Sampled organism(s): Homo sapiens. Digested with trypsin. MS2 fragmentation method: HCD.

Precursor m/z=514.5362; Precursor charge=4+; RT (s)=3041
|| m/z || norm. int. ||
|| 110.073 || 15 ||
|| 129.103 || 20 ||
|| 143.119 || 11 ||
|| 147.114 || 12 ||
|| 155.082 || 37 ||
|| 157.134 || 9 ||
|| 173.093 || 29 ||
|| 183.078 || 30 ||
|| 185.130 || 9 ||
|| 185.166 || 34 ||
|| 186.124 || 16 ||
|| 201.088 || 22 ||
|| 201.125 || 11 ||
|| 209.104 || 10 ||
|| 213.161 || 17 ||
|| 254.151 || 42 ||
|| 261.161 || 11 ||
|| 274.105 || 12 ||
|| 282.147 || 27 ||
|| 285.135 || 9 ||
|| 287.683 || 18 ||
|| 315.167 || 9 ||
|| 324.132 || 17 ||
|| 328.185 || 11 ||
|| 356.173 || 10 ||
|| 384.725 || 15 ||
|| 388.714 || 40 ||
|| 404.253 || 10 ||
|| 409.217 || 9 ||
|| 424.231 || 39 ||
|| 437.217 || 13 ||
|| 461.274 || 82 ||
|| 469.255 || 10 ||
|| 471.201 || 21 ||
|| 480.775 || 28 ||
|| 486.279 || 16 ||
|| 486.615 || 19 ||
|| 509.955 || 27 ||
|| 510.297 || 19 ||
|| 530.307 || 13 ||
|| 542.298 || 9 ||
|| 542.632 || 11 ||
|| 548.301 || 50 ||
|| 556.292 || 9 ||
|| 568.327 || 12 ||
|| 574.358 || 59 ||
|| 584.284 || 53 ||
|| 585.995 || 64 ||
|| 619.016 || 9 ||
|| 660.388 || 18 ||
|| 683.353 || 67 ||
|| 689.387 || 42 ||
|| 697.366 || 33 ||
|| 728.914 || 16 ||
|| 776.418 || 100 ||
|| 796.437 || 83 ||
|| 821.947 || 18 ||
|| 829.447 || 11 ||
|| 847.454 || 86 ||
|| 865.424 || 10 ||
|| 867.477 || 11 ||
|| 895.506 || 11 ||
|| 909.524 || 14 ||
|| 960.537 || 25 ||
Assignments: 110.07 is H immonium; 129.10 is y1-18; 147.11 is y1; 157.13 is int(LA-28); 173.09 is a2; 183.08 is b2-18; 185.13 is int(LA); 185.17 is int(VL-28); 186.12 is int(GK); 201.09 is b2; 209.10 is int(AH); 213.16 is int(VL); 261.16 is int(FL); 274.11 is int(ASD); 282.15 is b3-18; 285.14 is int(HF); 287.68 is y5^2+; 315.17 is int(GKE); 324.13 is int(DAH); 328.19 is int(VLD); 356.17 is int(AHF); 388.71 is y7^2+; 404.25 is y3; 424.23 is y8^2+; 437.22 is int(LDAH); 461.27 is y4; 469.26 is int(AHFL); 471.20 is int(DAHF); 480.78 is y9^2+; 486.28 is y13^3+; 486.62 is y13^3+ iso1; 509.96 is y14^3+; 530.31 is y10^2+; 548.30 is b10^2+; 574.36 is y5; 586.00 is y16^3+; 619.02 is y17^3+; 660.39 is y12^2+; 689.39 is y6; 728.91 is y13^2+; 776.42 is y7; 821.95 is y15^2+; 829.45 is y8-18; 847.45 is y8; 865.42 is b8-18; 960.54 is y9
Proposed peptide: EAVLDAHFLVLASDLGKEK, 99%
Mods: none
Elemental formula: C93H151N23O29
Calculated mass: 2054.1048 Da
Precursor error: +5.3 ppm
Intensity explained: 72%
Protein match: Non-structural maintenance of chromosomes element 4 homolog A (NSMCE4A, Q9NXX6)
Precursor neutral mass: 2054.116 Da
Order taken from the database: E1-A2, F8-L9, K17-E18